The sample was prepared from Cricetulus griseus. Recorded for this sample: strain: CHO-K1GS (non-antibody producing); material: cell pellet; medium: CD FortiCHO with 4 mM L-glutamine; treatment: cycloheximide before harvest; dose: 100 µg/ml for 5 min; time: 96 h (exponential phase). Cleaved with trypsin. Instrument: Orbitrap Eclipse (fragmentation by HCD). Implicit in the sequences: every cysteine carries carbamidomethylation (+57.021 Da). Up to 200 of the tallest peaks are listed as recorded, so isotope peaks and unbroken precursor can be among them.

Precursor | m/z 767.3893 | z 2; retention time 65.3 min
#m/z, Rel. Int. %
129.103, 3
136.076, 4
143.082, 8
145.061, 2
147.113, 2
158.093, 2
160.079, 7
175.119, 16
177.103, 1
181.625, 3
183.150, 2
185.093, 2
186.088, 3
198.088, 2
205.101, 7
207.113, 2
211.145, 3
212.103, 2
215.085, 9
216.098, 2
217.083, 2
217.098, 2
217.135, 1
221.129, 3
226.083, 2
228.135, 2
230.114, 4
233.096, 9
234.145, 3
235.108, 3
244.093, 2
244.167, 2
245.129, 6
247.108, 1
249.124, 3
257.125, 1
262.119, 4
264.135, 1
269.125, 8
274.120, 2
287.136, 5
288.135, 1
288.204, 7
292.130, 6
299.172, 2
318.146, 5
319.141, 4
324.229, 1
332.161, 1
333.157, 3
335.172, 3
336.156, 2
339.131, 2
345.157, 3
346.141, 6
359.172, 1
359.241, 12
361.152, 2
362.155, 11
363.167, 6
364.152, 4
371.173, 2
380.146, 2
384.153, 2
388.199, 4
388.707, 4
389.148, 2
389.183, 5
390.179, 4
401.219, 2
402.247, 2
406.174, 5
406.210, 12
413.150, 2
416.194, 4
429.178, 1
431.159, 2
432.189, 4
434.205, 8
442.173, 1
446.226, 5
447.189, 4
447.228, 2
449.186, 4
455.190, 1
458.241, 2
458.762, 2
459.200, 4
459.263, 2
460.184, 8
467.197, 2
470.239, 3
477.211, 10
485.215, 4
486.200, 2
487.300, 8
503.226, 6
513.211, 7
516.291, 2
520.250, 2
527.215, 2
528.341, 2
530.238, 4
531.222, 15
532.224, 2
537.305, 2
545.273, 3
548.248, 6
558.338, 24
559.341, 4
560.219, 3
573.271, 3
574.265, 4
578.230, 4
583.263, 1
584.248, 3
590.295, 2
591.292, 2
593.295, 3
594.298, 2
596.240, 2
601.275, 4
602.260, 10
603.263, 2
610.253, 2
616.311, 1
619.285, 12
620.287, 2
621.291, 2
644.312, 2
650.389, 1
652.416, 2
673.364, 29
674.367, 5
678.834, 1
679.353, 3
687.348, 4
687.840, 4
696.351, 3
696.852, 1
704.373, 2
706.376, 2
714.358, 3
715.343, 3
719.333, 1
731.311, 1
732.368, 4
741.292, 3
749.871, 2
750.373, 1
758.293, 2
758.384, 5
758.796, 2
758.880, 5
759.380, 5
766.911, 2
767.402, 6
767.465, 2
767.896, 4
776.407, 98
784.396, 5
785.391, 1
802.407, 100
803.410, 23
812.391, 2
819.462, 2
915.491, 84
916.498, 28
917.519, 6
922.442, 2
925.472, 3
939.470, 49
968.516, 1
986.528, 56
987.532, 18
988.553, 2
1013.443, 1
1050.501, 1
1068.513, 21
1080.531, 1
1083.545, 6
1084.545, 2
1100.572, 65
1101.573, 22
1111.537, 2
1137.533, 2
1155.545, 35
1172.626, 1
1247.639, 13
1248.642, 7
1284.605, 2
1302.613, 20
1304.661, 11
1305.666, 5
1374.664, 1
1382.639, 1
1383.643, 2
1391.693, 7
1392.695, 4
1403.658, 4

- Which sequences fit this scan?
  AASGFNAIEDAQALR
Reliability: 99%
Runners-up: none

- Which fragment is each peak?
  802.407 (y7); 915.491 (y8); 1100.572 (y10); 986.528 (y9); 673.364 (y6); 916.498 (y8+i); 558.338 (y5); 803.410 (y7+i); 1101.573 (y10+i); 987.532 (y9+i); 175.119 (y1); 531.222 (b6-17); 1247.639 (y11); 406.210 (a5); 619.285 (b7); 359.241 (y3); 1304.661 (y12); 602.260 (b7-17); 269.125 (b4-18); 143.082 (b2); 487.300 (y4); 434.205 (b5); 1391.693 (y13); 288.204 (y2); 1248.642 (y11+i); 1083.545 (y10-17); 363.167 (ASGF internal); 548.248 (b6); 292.130 (SGF internal); 406.174 (SGFN internal); 1305.666 (y12+i); 287.136 (b4); 759.380 (prec-18^2+2i); 758.384 (prec-18^2); 674.367 (y6+i); 784.396 (y7-18); 758.880 (prec-18^2+i); 601.275 (b7-18); 416.194 (b5-18); 262.119 (FN internal); 390.179 (GFNA internal); 1392.695 (y13+i); 319.141 (GFN internal); 559.341 (y5+i); 230.114 (b3); 530.238 (b6-18); 687.348 (y13-18^2); 732.368 (b8); 687.840 (y13-17^2); 186.088 (NA internal); 333.157 (FNA internal); 715.343 (b8-17); 696.351 (y13^2); 714.358 (b8-18); 591.292 (a7); 620.287 (b7+i); 274.120 (SGF-18 internal); 216.098 (ASG internal); 1084.545 (y10-17+i); 299.172 (NAI internal); 532.224 (b6-17+i); 621.291 (b7+2i); 212.103 (b3-18); 145.061 (SG internal); 158.093 (y1-17); 198.088 (ASG-18 internal); 704.373 (a8); 603.263 (b7-17+i); 520.250 (a6); 968.516 (y9-18); 696.852 (y13^2+i); 1374.664 (y13-17)
Likely interfering peptide: MTFSEYPYNNLR, 2+, precursor 767.86. Ions: 233.096 (b2); 402.247 (y3); 467.197 (b4); 516.291 (y4); 596.240 (b5); 679.353 (y5); 776.407 (y6); 939.470 (y7); 1068.513 (y8); 1155.545 (y9); 1302.613 (y10); 1403.658 (y11)